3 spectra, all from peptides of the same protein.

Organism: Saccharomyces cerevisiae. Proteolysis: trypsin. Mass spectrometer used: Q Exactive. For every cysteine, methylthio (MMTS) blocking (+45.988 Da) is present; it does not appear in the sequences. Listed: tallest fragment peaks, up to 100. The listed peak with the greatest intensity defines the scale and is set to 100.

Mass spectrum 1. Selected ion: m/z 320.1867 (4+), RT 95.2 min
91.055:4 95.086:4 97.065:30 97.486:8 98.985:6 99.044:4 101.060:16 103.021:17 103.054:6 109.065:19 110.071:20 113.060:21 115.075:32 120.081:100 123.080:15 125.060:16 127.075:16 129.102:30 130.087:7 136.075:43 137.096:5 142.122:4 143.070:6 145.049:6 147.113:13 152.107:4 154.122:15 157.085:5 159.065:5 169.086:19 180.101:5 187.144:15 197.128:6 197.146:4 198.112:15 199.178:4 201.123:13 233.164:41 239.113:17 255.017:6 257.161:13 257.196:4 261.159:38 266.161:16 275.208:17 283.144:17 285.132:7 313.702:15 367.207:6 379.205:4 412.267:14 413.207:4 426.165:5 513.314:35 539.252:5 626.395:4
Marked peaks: 120.081 immonium F, 136.075 immonium Y, 233.164 a2, 261.159 b2, 513.314 y4, 129.102 y1-H2O, 110.071 immonium H, 239.113 internal TH, 275.208 y2, 266.161 internal HK, 313.702 y5^2, 412.267 y3, 147.113 y1, 257.161 y4^2, 130.087 y1-NH3, 367.207 internal THK, 426.165 internal FYD, 539.252 b4, 626.395 y5, 257.196 y2-H2O
Sequence: IFYDLLTHKK - 0.99

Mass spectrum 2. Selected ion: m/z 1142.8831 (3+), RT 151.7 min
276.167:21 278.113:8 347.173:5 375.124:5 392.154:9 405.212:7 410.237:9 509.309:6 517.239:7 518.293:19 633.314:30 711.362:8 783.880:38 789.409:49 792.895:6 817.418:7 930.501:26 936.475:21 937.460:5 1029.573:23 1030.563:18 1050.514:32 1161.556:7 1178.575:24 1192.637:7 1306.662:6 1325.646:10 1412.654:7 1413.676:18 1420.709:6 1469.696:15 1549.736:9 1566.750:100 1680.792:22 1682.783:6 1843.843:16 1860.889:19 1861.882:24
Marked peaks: 1566.750 y14, 789.409 y7, 783.880 y14^2, 1050.514 y9, 633.314 y5, 930.501 b9, 1178.575 y10, 1861.882 b16 iso1, 1029.573 b10, 1680.792 y15, 276.167 y2, 936.475 y8, 518.293 y4, 1860.889 b16, 1843.843 y16, 1469.696 y13, 1325.646 y11, 392.154 internal YNN, 1549.736 y14-NH3, 410.237 internal PQAI, 278.113 internal YN, 817.418 b8, 1412.654 y12, 405.212 y3, 1161.556 y10-NH3, 1192.637 b11, 517.239 internal PGSFQ, 1306.662 b12, 1420.709 b13, 509.309 internal PQAIV
Sequence: TGSFKPQAIVYNNYYNPGSFQNFGVDLETR - 0.99

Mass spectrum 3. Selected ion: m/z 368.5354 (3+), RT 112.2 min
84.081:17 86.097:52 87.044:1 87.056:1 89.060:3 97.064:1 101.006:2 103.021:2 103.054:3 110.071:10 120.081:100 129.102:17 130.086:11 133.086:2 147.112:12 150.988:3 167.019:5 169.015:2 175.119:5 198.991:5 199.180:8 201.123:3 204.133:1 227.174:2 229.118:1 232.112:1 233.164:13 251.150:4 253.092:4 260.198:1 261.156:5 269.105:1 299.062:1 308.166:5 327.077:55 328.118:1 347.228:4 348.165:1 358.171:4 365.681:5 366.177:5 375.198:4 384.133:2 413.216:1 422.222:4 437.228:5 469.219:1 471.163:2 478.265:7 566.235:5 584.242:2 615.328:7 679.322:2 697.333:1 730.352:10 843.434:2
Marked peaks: 120.081 immonium F, 86.097 immonium L/I, 84.081 immonium K-NH3, 129.102 y1-H2O, 233.164 a2, 147.112 y1, 130.086 y1-NH3, 110.071 immonium H, 730.352 y6, 199.180 internal LL-CO, 615.328 y5, 478.265 y4, 366.177 internal LDH, 308.166 y5^2, 365.681 y6^2, 261.156 b2, 422.222 y7^2, 347.228 y3, 253.092 internal DH, 201.123 internal SL, 227.174 internal LL, 384.133 internal DHM, 843.434 y7, 471.163 internal DHMS, 260.198 y2, 229.118 internal LD, 413.216 y7-H2O^2, 269.105 internal HM, 469.219 internal HMSL
Sequence: FLLDHMSLK - 0.99

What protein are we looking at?
Rho-GTPase-activating protein RGD2 (RGD2, P43556).

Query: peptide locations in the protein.
FLLDHMSLK (243-251), TGSFKPQAIVYNNYYNPGSFQNFGVDLETR (451-480), IFYDLLTHKK (692-701).

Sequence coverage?
In residues: 49 of 714, or 7%.